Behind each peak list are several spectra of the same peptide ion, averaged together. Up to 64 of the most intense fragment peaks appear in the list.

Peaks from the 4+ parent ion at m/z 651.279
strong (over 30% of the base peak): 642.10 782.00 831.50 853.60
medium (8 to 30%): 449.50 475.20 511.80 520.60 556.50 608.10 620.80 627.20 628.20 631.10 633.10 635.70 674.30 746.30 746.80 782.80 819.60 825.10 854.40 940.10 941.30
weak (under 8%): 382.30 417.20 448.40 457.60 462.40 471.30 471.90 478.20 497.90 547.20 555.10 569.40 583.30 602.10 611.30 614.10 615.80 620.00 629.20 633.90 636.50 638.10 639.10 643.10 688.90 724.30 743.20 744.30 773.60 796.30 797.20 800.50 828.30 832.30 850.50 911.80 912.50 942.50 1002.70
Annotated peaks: 743.20 y5, 746.30 y13²⁺, 782.00 y14²⁺ +A, 831.50 y15²⁺ +V, 608.10 y16³⁺ +C[+57.0215], 940.10 y17²⁺ +G, 627.20 y17³⁺, 611.30 b6, 724.30 b7 +L, 520.60 b10²⁺ +GC[+57.0215]V, 556.50 b11²⁺ +A, 825.10 b16²⁺, 853.60 b17²⁺ +G, 620.80 b19³⁺ +PG, 819.60 b23³⁺, 674.30 b13²⁺ or b20³⁺, 744.30 y5 13C
Top hit: DEHGTALGC[+57.0215]VAVHPFGGPGC[+57.0215]C[+57.0215]EM[+15.9949]K - 99%
Modifications: carbamidomethylation on C9, carbamidomethylation on C20, carbamidomethylation on C21 and oxidation on M23
Matched intensity: 50%
Protein match: Uncharacterized N-acetyltransferase C1271.07c (SPBC1271.07c, O94340)
Protein positions: 64-87
Order not shown by the fragments: D1-A6, V12-G16, P18-G19, C20-M23

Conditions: The sample analysed here came from Schizosaccharomyces pombe. The fragmentation method was CID. Fragments were measured at unit resolution, so match them within 0.5 m/z.